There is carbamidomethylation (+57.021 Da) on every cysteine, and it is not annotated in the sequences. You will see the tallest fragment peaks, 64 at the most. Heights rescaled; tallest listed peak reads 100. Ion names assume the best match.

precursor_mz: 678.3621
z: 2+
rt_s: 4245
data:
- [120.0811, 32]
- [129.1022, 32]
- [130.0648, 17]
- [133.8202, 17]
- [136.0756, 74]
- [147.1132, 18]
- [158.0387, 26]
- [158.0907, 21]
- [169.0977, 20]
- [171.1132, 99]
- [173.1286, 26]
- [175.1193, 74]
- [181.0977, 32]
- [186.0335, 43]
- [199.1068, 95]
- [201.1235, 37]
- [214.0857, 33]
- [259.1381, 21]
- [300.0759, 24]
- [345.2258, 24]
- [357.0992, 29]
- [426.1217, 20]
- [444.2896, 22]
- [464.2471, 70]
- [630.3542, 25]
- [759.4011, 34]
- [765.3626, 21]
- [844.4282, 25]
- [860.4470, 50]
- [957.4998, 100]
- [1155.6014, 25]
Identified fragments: y1 (175.1193); y3 (345.2258); y4 (444.2896); y6 (630.3542); y7 (759.4011); y8 (860.4470); y9 (957.4998); y11 (1155.6014); b2 (201.1235); y1-17 (158.0907); a2 (173.1286)
Leading candidate: VTPTPTEADVIGR - 99%
Formula: C58H98N16O21
Error: +0.3 ppm
Backbone bonds with an ion: 8 of 12
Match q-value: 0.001
Protein match: Guanine nucleotide-exchange factor SEC12 (KXV57_009685, A0A9P8NFZ6)
Protein positions: 194-206
Taxon: Aspergillus fumigatus
Order not fixed by the main ion series: V1-T2, P3-T4, A8-D9, I11-G12

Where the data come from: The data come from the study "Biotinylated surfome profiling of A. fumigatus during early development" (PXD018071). Sample species: Aspergillus fumigatus CEA10. Surface biotinylation, bead disruption, PBS then SDS extraction, streptavidin enrichment, trypsin/Lys-C digestion, nanoLC Q Exactive HF data-dependent MS2 (Top15), two analytical replicates. Sample details: strain: CEA10; extract: SDS buffer extract. Proteolytic enzyme: trypsin. MS/MS acquired on Q Exactive HF.